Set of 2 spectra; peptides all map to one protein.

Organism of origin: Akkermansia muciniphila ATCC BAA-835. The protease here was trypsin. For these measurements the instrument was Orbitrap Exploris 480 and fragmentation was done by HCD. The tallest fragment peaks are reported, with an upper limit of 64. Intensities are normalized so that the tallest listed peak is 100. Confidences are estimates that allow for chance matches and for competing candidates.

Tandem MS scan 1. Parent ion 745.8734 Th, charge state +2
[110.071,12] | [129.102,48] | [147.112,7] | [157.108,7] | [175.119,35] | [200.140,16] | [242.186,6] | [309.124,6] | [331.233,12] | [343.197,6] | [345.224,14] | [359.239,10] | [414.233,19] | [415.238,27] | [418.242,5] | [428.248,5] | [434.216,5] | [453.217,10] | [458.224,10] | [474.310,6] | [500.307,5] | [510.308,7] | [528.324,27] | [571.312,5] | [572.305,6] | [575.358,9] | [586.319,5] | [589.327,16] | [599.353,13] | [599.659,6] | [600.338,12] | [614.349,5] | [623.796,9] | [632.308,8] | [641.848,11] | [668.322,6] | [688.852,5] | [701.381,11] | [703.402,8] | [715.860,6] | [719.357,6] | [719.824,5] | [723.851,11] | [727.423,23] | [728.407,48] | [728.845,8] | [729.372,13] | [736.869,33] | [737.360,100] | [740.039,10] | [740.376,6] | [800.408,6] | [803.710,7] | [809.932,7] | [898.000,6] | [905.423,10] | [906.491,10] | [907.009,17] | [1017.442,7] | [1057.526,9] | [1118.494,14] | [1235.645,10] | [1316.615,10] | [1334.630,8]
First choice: NLKTEGEREMAGR
Match probability: 0.99
Fragment matches:
- 175.119: y1
- 434.216: y4
- 719.357: y6
- 905.423: y8
- 453.217: y8^2+
- 632.308: y11^2+
- 688.852: y12^2+
- 586.319: b5
- 1057.526: b9
- 1316.615: b12
- 157.108: y1-H2O
- 1017.442: y9-NH3
- 1118.494: y10-NH3
- 623.796: y11-NH3^2+
- 200.140: a2
- 736.869: parent-H2O^2+
- 737.360: parent-NH3^2+

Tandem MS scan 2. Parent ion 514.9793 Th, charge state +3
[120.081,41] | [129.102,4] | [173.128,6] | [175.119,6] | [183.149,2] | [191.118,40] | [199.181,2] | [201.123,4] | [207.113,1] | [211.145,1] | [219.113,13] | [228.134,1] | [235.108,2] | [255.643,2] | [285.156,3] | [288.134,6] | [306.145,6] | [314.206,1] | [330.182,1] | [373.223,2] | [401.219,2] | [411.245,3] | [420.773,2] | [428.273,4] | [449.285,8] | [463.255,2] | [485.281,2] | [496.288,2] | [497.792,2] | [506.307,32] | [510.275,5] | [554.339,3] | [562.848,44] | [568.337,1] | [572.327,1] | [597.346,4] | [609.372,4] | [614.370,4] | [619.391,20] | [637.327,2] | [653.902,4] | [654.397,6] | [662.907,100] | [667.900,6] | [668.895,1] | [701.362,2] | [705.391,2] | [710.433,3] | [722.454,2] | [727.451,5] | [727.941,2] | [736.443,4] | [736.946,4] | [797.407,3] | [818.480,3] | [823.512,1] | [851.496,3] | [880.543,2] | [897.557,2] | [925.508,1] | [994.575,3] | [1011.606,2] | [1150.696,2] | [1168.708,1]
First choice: AFSLLNGLLSVPRR
Match probability: 0.90
Fragment matches:
- 175.119: y1
- 428.273: y3
- 614.370: y5
- 727.451: y6
- 420.773: y7^2+
- 897.557: y8
- 449.285: y8^2+
- 1011.606: y9
- 506.307: y9^2+
- 562.848: y10^2+
- 619.391: y11^2+
- 662.907: y12^2+
- 736.443: y13^2+
- 219.113: b2
- 306.145: b3
- 411.245: y3-NH3
- 597.346: y5-NH3
- 710.433: y6-NH3
- 823.512: y7-NH3
- 880.543: y8-NH3
- 994.575: y9-NH3
- 497.792: y9-NH3^2+
- 554.339: y10-NH3^2+
- 653.902: y12-H2O^2+
- 654.397: y12-NH3^2+
- 288.134: b3-H2O
- 401.219: b4-H2O
- 191.118: a2
- 173.128: int SL-CO
- 201.123: int SL
- 207.113: int FS-CO
- 228.134: int LN
- 235.108: int FS
- 285.156: int LNG
- 314.206: int SLL
- 120.081: immonium F
- 736.946: y13^2+ 13C

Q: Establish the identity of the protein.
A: ABC transporter permease (Amuc_0182, B2ULY2).

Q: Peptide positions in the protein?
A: NLKTEGEREMAGR (211-223), AFSLLNGLLSVPRR (229-242).

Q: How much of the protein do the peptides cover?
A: 5% of the sequence (27 out of 541 residues).